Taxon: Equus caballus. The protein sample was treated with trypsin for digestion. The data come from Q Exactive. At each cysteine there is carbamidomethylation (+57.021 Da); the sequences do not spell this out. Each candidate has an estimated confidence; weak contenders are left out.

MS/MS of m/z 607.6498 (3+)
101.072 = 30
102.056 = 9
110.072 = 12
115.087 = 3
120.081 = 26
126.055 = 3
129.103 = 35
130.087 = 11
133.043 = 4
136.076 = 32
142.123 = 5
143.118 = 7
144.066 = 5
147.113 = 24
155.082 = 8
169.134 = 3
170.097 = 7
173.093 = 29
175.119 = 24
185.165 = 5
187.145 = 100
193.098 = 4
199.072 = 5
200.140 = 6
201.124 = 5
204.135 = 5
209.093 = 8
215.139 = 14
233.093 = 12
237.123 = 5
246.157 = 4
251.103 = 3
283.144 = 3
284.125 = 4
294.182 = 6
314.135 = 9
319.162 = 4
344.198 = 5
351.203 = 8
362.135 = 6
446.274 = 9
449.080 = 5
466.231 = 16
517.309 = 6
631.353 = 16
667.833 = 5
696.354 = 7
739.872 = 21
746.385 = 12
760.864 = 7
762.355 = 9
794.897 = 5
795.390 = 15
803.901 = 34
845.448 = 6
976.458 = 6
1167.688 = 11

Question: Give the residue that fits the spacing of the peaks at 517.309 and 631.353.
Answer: Here the gap is 114.044, a match for asparagine (N) with its residue mass of 114.043.

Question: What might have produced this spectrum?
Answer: TLQSFRQDVDNASLAR
Match probability: 99%
Not ruled out: none

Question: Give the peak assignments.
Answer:
m/z 101.072: imm. Q
m/z 120.081: imm. F
m/z 175.119: y(1)
m/z 187.145: a(2)
m/z 201.124: int. SL
m/z 215.139: b(2)
m/z 246.157: y(2)
m/z 446.274: y(4)
m/z 517.309: y(5)
m/z 631.353: y(6)
m/z 696.354: y(12) 2+
m/z 739.872: y(13) 2+
m/z 746.385: y(7)
m/z 794.897: y(14)-H2O 2+
m/z 795.390: y(14)-NH3 2+
m/z 803.901: y(14) 2+
m/z 845.448: y(8)

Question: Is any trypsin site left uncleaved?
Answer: 1, after R6.

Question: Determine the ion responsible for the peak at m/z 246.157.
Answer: For m/z 246.157, the assignment is y(2): the last 2 residues (AR), charge 1+.

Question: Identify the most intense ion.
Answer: At m/z 187.145 the ion is a(2), which denotes the first 2 residues (TL), charge 1+, minus CO.